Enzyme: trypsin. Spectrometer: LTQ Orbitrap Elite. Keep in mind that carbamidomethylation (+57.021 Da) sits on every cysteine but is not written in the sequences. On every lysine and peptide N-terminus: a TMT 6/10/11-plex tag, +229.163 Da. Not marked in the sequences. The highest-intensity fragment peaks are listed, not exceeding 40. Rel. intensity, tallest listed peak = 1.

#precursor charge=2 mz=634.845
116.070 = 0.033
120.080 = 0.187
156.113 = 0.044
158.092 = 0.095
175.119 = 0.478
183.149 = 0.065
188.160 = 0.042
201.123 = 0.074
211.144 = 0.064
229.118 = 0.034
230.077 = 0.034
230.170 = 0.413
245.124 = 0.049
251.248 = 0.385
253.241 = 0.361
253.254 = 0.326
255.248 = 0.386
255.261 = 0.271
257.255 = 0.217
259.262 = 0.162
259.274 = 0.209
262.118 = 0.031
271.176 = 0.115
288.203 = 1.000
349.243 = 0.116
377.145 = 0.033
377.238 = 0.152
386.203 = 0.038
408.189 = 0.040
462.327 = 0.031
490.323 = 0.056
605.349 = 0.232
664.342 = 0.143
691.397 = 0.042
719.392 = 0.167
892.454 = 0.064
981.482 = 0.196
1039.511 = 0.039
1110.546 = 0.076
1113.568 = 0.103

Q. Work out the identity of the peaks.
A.
y1+ +R 175.119
y2+ +I 288.203
y5+ +NFD 664.342
y7+ +LD 892.454
b1+ +F 377.238
b2+ +L 490.323
b3+ +D 605.349
b4+ +N 719.392
b6+ +FD 981.482
y1-NH3+ 158.092
y2-NH3+ 271.176
y3-NH3+ 386.203
a1+ 349.243
a2+ 462.327
a4+ 691.397
LD-CO internal 201.123
LD internal 229.118
DN internal 230.077
NF internal 262.118
DNF internal 377.145
imm F 120.080
tag ion 230.170

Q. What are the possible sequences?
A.
1) FLDNFDIR [very high, 99%]

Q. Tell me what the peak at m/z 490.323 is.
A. The peak at m/z 490.323 is b2+: the first 2 residues (FL), charge 1+.

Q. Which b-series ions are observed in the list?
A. b1, b2, b3, b4 and b6.

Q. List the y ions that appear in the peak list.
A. y1, y2, y5 and y7.